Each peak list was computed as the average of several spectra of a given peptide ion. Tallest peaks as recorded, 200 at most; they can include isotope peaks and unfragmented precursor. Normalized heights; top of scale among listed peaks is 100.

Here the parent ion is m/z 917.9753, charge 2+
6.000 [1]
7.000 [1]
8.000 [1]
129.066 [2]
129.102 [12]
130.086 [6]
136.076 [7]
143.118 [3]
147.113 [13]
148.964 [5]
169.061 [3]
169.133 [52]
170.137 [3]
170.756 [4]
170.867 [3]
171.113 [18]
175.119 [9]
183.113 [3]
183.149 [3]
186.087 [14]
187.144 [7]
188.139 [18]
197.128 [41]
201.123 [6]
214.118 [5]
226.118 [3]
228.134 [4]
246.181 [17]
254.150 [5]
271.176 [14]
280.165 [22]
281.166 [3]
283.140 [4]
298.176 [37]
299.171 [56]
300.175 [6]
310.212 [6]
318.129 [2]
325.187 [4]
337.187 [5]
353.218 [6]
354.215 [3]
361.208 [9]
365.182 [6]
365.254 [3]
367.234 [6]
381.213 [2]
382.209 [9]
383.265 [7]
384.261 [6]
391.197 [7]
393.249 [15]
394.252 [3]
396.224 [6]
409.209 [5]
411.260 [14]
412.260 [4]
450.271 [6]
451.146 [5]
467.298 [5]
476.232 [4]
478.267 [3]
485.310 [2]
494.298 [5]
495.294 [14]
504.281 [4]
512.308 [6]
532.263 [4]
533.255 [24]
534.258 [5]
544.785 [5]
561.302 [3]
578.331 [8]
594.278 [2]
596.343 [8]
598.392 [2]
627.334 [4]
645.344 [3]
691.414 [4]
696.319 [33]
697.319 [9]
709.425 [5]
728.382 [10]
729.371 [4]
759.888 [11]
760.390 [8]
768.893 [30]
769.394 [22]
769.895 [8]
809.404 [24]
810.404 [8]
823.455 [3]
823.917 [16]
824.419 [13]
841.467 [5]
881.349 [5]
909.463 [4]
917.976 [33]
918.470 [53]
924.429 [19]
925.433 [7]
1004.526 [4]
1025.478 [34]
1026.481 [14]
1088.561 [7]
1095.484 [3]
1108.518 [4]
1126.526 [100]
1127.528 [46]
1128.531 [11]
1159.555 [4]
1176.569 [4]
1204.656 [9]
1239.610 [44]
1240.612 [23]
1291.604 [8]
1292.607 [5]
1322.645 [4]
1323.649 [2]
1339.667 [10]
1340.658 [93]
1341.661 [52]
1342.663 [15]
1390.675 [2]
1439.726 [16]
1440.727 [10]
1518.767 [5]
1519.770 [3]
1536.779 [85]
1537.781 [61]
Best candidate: IGQPVTITTDIYGDDVK (0.99)
Modifications: none; Matched intensity: 84%; Protein: Multidrug export protein EmrA (emrA, P27303); Protein's organism: Escherichia coli; Residues the ladder does not order: I1-G2
Assignments: 129.102 is y1-H2O+ | 130.086 is y1-NH3+ | 136.076 is imm(Y) | 143.118 is a2+ | 147.113 is y1+ | 169.133 is int PV-CO | 170.137 is int PV-CO iso1 | 171.113 is b2+ | 183.113 is int VT-H2O | 186.087 is int GQ | 197.128 is int PV | 201.123 is int VT | 226.118 is int QP | 246.181 is y2+ | 271.176 is a3+ | 280.165 is int PVT-H2O | 281.166 is int PVT-H2O iso1 | 283.140 is int GQP | 298.176 is int PVT | 299.171 is b3+ | 300.175 is b3+ iso1 | 318.129 is int TTD | 325.187 is int QPV | 361.208 is y3+ | 382.209 is int GQPV | 396.224 is b4+ | 411.260 is int PVTI | 412.260 is int PVTI iso1 | 451.146 is int YGDD | 467.298 is a5+ | 476.232 is y4+ | 478.267 is b5-NH3+ | 495.294 is b5+ | 512.308 is int PVTIT | 533.255 is y5+ | 534.258 is y5+ iso1 | 578.331 is b6-H2O+ | 596.343 is b6+ | 691.414 is b7-H2O+ | 696.319 is y6+ | 697.319 is y6+ iso1 | 709.425 is b7+ | 759.888 is y14-H2O++ | 760.390 is y14-H2O++ iso1 | 768.893 is y14++ | 769.394 is y14++ iso1 | 769.895 is y14++ iso2 | 809.404 is y7+ | 810.404 is y7+ iso1 | 823.917 is y15-H2O++ | 824.419 is y15-H2O++ iso1 | 909.463 is prec-NH3++ | 917.976 is prec++ | 918.470 is prec++ iso1 | 924.429 is y8+ | 925.433 is y8+ iso1 | 1025.478 is y9+ | 1026.481 is y9+ iso1 | 1108.518 is y10-H2O+ | 1126.526 is y10+ | 1127.528 is y10+ iso1 | 1128.531 is y10+ iso2 | 1239.610 is y11+ | 1240.612 is y11+ iso1 | 1322.645 is y12-H2O+ | 1323.649 is y12-H2O+ iso1 | 1340.658 is y12+ | 1341.661 is y12+ iso1 | 1342.663 is y12+ iso2 | 1439.726 is y13+ | 1440.727 is y13+ iso1 | 1518.767 is y14-H2O+ | 1519.770 is y14-H2O+ iso1 | 1536.779 is y14+ | 1537.781 is y14+ iso1

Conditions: Source organism: Escherichia coli. Which fragmentation method? HCD.